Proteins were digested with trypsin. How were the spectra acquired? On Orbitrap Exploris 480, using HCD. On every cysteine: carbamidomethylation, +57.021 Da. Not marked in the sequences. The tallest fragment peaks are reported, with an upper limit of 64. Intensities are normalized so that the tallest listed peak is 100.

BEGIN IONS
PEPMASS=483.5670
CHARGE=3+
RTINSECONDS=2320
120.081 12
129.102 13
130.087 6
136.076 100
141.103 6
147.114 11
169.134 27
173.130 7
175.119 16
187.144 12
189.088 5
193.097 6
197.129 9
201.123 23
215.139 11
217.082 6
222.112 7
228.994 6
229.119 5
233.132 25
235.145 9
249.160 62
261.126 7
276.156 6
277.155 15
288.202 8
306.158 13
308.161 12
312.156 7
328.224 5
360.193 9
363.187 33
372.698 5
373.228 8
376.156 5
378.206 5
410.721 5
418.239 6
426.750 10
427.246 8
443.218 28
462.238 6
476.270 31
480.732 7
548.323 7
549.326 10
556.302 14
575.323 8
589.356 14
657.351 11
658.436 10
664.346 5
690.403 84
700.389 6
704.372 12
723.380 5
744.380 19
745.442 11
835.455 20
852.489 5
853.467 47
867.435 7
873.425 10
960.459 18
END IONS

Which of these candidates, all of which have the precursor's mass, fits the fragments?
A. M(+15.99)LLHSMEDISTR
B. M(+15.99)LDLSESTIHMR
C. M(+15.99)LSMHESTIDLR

(B)

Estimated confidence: secure, 99%
Identified fragments:
  175.12 y1
  306.16 y2
  443.22 y3
  222.11 y3++
  556.30 y4
  657.35 y5
  744.38 y6
  372.70 y6++
  873.43 y7
  960.46 y8
  480.73 y8++
  261.13 b2
  376.16 b3
  197.13 b2-CH4SO
  312.16 b3-CH4SO
  233.13 a2
  462.24 parent-CH4SO+++
Likely interfering peptide: IYTILSEK, charge 2, m/z 483.78; its peaks: y1 147.11, y2 276.16, b2 277.16, y3 363.19, y4 476.27, y5 589.36, y6 690.40, y7 853.47